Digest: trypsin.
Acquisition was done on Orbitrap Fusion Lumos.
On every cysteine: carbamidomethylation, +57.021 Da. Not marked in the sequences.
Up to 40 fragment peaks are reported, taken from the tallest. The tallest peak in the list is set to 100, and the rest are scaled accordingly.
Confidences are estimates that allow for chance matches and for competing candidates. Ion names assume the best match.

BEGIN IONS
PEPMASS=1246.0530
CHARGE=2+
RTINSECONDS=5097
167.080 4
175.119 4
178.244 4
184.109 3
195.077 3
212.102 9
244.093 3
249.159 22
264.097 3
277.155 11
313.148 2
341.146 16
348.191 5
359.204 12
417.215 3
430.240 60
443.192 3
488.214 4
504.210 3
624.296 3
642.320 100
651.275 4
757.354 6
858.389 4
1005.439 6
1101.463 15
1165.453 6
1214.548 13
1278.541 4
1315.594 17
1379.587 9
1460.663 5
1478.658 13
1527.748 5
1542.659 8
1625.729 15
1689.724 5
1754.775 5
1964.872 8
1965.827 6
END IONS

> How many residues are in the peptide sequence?
It contains 21 residues.

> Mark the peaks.
y1 = 175.119, int. NP-CO = 184.109, int. NP = 212.102, int. NE = 244.093, a2 = 249.159, b2 = 277.155, int. PNE = 341.146, b3 = 348.191, y3 = 359.204, y4 = 430.240, int. PNEF = 488.214, y6 = 642.320, int. PNEFY = 651.275, y7 = 757.354, y8 = 858.389, y9 = 1005.439, y10-CH4SO = 1101.463, y10 = 1165.453, y11-CH4SO = 1214.548, y11 = 1278.541, y12-CH4SO = 1315.594, y12 = 1379.587, y13-CH4SO = 1478.658, y13 = 1542.659, y14-CH4SO = 1625.729, y14 = 1689.724, y15-CH4SO = 1754.775

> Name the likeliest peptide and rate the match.
YIANPNEFYTLCM(+15.99)TDPDAPSR (confident)

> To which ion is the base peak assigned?
m/z 642.320 is y6: the last 6 residues (PDAPSR), charge 1+.

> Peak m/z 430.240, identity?
At m/z 430.240 the ion is y4, which denotes the last 4 residues (APSR), charge 1+.